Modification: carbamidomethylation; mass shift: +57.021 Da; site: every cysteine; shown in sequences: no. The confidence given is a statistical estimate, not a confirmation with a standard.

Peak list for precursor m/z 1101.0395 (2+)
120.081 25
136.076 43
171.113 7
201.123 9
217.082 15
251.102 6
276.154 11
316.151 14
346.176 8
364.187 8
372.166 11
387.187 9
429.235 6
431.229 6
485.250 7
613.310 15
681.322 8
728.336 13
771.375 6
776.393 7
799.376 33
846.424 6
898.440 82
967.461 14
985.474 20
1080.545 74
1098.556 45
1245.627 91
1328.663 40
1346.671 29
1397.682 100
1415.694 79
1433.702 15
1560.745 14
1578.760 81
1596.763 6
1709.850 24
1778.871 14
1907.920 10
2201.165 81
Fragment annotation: 276.154: y_3 +VAS; 372.166: b_3 +AYH; 485.250: b_4 +L; 613.310: b_5 +Q; 728.336: b_6 +D; 799.376: b_7 +A; 898.440: b_8 +V; 985.474: b_9 +S; 1098.556: b_10 +L; 1245.627: b_11 +F; 1346.671: b_12 +T; 1433.702: b_13 +S; 1596.763: b_14 +Y; 1709.850: b_15 +L; 387.187: y_4-H2O; 967.461: b_9-H2O; 1080.545: b_10-H2O; 1328.663: b_12-H2O; 1415.694: b_13-H2O; 1578.760: b_14-H2O; 846.424: b_15-H2O++; 1778.871: b_16-H2O; 1907.920: b_17-H2O; 771.375: a_7; 171.113: int AV; 201.123: int SL; 217.082: int SE; 251.102: int SY; 316.151: int SEV; 346.176: int SYL-H2O; 364.187: int SYL; 429.235: int LSEV; 120.081: imm F; 136.076: imm Y
Peptide: AYHLQDAVSLFTSYLSEVAS
Est. probability: 99%
Competing matches: none
Molecular formula: C100H149N23O33
Calculated mass: 2200.0688 Da
Precursor mass error: -2.0 ppm
Share of listed intensity explained: 80%
Bonds covered: 14 of 19
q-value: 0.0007
Measured neutral mass: 2200.064 Da
Order not shown by the fragments: A1-H3, S16-E17, V18-S20

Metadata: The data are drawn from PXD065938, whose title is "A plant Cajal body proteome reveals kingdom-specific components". Species of origin: Nicotiana benthamiana. Conditions of this sample: material: leaf nuclear fractions and isolated Cajal bodies; extract: fluorescence-activated sorted nuclei and particles, crosslink reversed; method: label-free, Orbitrap Exploris 480, top20 HCD; pooled peak list. Cleavage enzyme: trypsin. Peaks come from MaxQuant's processed lists, in which most multiply charged fragments are given as 1+.